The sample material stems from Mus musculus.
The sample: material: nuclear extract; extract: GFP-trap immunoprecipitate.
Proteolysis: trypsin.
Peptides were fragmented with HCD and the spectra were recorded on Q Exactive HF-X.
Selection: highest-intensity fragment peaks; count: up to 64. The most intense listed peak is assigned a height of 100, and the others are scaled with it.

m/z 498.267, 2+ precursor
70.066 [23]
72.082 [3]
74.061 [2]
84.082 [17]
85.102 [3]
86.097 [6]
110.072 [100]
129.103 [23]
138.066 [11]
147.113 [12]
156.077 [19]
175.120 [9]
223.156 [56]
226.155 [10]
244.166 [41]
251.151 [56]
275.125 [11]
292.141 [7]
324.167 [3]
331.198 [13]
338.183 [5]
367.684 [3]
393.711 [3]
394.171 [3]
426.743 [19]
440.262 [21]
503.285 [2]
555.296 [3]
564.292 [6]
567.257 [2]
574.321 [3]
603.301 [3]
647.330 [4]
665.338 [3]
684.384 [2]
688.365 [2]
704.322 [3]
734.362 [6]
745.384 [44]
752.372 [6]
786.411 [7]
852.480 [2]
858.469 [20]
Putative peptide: HLGNAATSPK, 99%
Modified residues: none | Share of listed intensity explained: 77% | Backbone bonds with an ion: 9 of 9 | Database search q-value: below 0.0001 | Neutral mass: 994.519 Da
What each peak is:
m/z 70.07: imm(P)
m/z 74.06: imm(T)
m/z 84.08: imm(K-NH3)
m/z 86.10: imm(L/I)
m/z 110.07: imm(H)
m/z 129.10: y1-H2O
m/z 147.11: y1
m/z 223.16: a2
m/z 226.16: y2-H2O
m/z 244.17: y2
m/z 251.15: b2
m/z 324.17: b7-H2O^2+
m/z 331.20: y3
m/z 367.68: b8-H2O^2+
m/z 503.29: y5
m/z 564.29: b6
m/z 574.32: y6
m/z 647.33: b7-H2O
m/z 665.34: b7
m/z 688.37: y7
m/z 734.36: b8-H2O
m/z 745.38: y8
m/z 752.37: b8
m/z 858.47: y9